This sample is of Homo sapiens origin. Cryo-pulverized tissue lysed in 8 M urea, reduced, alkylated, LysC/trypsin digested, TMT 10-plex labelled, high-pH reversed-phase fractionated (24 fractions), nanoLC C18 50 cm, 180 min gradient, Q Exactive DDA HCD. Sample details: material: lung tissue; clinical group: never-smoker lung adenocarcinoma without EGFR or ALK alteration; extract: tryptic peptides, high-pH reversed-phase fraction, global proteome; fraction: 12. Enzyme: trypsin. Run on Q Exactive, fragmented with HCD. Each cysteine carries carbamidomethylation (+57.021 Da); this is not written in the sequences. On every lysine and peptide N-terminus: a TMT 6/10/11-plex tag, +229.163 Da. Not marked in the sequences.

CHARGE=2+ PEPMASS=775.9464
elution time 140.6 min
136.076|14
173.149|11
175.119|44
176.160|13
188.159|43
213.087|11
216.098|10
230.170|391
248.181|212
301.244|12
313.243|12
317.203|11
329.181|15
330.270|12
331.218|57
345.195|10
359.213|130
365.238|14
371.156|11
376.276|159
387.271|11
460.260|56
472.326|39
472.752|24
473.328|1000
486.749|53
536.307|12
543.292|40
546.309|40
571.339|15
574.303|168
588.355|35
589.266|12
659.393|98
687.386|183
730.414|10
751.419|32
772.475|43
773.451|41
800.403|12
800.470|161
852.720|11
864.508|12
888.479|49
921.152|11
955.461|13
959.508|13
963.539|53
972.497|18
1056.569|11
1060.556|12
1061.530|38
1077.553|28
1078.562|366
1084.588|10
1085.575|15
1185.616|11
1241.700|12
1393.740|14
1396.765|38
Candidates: {"ETNLLYDPK": "99%"}
Molecular formula: C65[13C]8H117N13[15N]2O21
Explained intensity: 76%
Bond coverage: 8 of 8
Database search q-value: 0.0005
From protein: Glutamyl aminopeptidase (ENPEP, Q07075)
Precursor neutral mass: 1549.878 Da
Matched peaks: 136.076 imm(Y) | 213.087 internal DP | 216.098 internal TN | 230.170 tag ion | 329.181 internal TNL | 331.218 a1 | 359.213 b1 | 376.276 y1 | 460.260 b2 | 473.328 y2 | 574.303 b3 | 588.355 y3 | 659.393 a4 | 687.386 b4 | 751.419 y4 | 772.475 a5 | 800.470 b5 | 864.508 y5 | 963.539 b6 | 1060.556 b7-18 | 1061.530 b7-17 | 1078.562 b7